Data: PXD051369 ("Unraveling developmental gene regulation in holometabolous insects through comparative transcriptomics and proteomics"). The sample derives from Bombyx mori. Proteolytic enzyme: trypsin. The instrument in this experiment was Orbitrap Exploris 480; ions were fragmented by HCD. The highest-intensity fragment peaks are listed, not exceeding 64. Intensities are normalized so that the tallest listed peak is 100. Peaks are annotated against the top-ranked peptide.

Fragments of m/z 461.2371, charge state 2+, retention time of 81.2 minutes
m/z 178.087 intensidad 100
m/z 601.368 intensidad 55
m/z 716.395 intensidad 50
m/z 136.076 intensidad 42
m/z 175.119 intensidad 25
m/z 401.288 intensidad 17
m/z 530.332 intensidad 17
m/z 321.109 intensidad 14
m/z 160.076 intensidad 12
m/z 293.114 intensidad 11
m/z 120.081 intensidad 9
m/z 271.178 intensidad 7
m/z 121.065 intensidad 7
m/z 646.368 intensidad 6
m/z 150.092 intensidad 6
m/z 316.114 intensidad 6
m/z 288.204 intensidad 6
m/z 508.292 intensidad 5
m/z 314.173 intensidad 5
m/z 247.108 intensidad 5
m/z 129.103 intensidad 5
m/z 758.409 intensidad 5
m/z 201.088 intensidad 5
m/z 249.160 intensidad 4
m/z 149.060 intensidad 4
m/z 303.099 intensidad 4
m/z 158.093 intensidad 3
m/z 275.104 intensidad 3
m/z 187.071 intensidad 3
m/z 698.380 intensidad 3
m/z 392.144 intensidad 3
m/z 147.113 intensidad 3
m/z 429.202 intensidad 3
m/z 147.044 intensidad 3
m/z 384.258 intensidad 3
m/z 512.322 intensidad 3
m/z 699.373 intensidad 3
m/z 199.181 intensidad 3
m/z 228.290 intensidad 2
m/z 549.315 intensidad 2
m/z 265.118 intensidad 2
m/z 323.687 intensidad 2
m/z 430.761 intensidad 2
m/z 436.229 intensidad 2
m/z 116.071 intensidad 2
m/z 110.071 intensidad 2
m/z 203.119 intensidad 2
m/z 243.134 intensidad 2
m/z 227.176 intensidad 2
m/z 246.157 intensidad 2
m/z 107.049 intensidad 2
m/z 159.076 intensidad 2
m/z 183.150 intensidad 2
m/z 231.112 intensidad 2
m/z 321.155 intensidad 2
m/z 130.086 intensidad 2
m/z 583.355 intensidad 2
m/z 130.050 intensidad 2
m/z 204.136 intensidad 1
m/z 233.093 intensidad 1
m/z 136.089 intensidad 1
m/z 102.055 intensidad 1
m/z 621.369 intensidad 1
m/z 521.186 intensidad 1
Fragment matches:
175.119,y1+ +R
288.204,y2+ +I
401.288,y3+ +L
530.332,y4+ +E
601.368,y5+ +A
716.395,y6+ +D
321.109,b2+ +(+42.01)-YD
392.144,b3+ +A
521.186,b4+ +E
158.093,y1-NH3+
271.178,y2-NH3+
384.258,y3-NH3+
512.322,y4-H2O+
583.355,y5-H2O+
698.380,y6-H2O+
699.373,y6-NH3+
303.099,b2-H2O+
178.087,a1+
293.114,a2+
159.076,internal DA-CO
187.071,internal DA
199.181,internal LI-CO
201.088,internal AE
227.176,internal LI
243.134,internal EL
314.173,internal AEL
316.114,internal DAE
429.202,internal DAEL
102.055,immonium E
136.076,immonium Y
Best match: (+42.01)-YDAELIR
Match probability: 0.85
Modified residues: acetylation on the N-terminus
Chemical formula: C41H64N10O14
Calculated mass: 920.4603 Da
Mass error: -0.8 ppm
Cleavages seen: 6 of 6
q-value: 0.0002
Precursor neutral mass: 920.460 Da